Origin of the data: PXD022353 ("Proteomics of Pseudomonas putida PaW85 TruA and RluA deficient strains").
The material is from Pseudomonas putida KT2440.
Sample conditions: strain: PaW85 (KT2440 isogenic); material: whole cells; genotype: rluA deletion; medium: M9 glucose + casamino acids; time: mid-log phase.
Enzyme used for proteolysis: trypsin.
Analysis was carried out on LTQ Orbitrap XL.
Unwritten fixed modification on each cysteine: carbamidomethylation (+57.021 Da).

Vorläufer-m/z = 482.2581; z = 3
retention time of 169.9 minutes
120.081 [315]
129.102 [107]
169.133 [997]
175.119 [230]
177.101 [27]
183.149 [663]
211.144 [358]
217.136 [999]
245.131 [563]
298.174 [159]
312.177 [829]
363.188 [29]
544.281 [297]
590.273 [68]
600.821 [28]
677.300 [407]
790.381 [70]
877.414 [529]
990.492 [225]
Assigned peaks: [(175.12, "y1"), (312.18, "y2"), (590.27, "y4"), (677.30, "y5"), (790.38, "y6"), (877.41, "y7"), (990.49, "y8"), (544.28, "y9++"), (363.19, "y9+++"), (600.82, "y10++"), (245.13, "b2"), (217.14, "a2"), (183.15, "int LP-CO"), (211.14, "int LP"), (298.17, "int PLS")]
Best hit: LMLPLSLSYDHR [99%]
Monoisotopic mass: 1443.7544 Da | Mass error: -1.3 ppm | Explained intensity: 79% | Backbone bonds with an ion: 9 of 11 | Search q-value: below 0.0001 | Stretches of unproven order: L1-M2, Y9-D10